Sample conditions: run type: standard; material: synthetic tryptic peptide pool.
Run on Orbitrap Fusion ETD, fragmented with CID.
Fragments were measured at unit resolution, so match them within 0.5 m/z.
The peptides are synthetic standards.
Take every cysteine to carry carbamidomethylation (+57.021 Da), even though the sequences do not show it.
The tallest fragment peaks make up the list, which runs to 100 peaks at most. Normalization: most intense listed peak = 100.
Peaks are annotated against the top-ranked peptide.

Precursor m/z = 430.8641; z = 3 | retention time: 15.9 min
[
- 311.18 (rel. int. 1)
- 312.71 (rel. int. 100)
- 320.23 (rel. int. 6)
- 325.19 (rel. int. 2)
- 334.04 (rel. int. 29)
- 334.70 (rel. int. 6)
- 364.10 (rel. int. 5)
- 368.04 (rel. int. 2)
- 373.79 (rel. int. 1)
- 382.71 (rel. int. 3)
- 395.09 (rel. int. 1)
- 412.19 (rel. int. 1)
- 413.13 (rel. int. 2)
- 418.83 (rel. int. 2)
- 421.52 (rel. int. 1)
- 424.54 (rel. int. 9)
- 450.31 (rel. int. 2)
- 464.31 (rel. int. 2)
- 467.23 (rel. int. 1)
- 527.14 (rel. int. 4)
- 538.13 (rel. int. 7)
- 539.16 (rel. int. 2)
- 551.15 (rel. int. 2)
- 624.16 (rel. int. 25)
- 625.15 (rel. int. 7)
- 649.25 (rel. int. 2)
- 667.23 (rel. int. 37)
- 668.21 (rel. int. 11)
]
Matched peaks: 364.10 -> y3 +GCK | 527.14 -> y4 +Y | 624.16 -> y5 +P | 312.71 -> y5^2+ | 413.13 -> y7^2+ +AE | 538.13 -> b5 | 667.23 -> b6 +E | 382.71 -> b7^2+ +P | 464.31 -> b8^2+ +Y | 325.19 -> b6-H2O^2+ | 334.04 -> b6^2+ or b3-H2O | 539.16 -> b5 isotope | 625.15 -> y5 isotope | 668.21 -> b6 isotope
Match: IHTDAEPYGCK
Match confidence: almost certain
Not ruled out: none
Cleavages seen: 5 of 10
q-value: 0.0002
Observed mass: 1289.570 Da